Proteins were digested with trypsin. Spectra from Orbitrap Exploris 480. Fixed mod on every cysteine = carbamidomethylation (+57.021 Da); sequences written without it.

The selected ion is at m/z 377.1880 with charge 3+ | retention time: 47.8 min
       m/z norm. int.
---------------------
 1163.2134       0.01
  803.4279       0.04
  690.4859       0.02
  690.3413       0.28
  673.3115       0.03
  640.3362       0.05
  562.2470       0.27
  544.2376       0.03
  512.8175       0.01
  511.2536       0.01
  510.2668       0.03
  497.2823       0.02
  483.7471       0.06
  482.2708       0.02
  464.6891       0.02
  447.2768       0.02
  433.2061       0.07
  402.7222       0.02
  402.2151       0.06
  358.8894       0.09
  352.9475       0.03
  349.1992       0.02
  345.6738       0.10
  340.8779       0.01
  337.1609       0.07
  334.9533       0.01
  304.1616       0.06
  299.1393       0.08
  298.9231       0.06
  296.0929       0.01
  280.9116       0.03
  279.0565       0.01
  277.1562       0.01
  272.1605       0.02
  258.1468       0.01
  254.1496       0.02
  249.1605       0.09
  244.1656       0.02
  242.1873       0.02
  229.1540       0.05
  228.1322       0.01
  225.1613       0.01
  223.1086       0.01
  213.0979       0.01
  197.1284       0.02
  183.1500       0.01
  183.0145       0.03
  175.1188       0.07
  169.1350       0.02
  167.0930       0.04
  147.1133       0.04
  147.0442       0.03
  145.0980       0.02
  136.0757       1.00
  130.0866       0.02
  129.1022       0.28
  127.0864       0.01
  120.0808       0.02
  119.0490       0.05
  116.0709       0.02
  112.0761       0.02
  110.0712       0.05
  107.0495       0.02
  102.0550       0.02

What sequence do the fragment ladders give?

Converting the precursor at m/z 377.1880 (3+) to neutral mass gives 1128.542 Da.

With water plus a proton (19.018) as the starting point, the y ladder from the C-terminus reads:
y1 175.1188: +156.1010 = R
y2 304.1616: +129.0428 = E
y3 433.2061: +129.0445 = E
y4 562.2470: +129.0409 = E
y5 690.3413: +128.0943 = K
y6 803.4279: +113.0866 = L/I
Going from the last y ion to the whole peptide (MH+): 326.12 = maybe Y + Y

Combined: [326.12 Da]LKEEER. These steps give only the mass of each gap. Any L could be I.

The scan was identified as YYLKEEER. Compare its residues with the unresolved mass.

YY weighs 326.127, for the gap of 326.12.
Peptide mass: 1128.545 Da (calculated).

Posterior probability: 99%
Annotated peaks:
mz,ion
175.1188,y(1)
304.1616,y(2)
433.2061,y(3)
562.2470,y(4)
690.3413,y(5)
345.6738,y(5)²⁺
803.4279,y(6)
402.2151,y(6)²⁺
483.7471,y(7)²⁺
544.2376,y(4)-H2O
673.3115,y(5)-NH3
337.1609,y(5)-NH3²⁺
299.1393,a(2)
242.1873,LK internal
249.1605,YL-CO internal
258.1468,KE internal
277.1562,YL internal
102.0550,immonium E
136.0757,immonium Y